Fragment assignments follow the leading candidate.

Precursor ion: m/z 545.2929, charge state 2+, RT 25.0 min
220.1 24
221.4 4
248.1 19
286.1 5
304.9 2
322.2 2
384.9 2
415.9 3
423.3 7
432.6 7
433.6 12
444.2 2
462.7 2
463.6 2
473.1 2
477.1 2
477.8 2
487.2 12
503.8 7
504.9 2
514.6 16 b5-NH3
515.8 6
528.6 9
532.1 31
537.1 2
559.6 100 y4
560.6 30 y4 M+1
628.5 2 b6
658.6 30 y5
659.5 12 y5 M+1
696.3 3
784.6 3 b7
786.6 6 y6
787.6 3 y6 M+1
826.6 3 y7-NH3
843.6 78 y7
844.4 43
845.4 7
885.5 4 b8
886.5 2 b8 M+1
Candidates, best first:
1. FVGQVPRTW: almost certain
Molecular formula: C52H76N14O12; Share of listed intensity explained: 56%; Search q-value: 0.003; Observed mass: 1088.571 Da; Order not shown by the fragments: F1-V2

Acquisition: Taxon: Homo sapiens. Sample details: strain: MCF-10A; material: cells, GFP-CELF1 immunoprecipitate gel band; genotype: overexpression of GFP-tagged wild-type CELF1; extract: chymotrypsin digest. Protein digestion was performed with chymotrypsin. Measured on Orbitrap Fusion Lumos (CID). Fragment masses are of low resolution, good to about 0.5 m/z.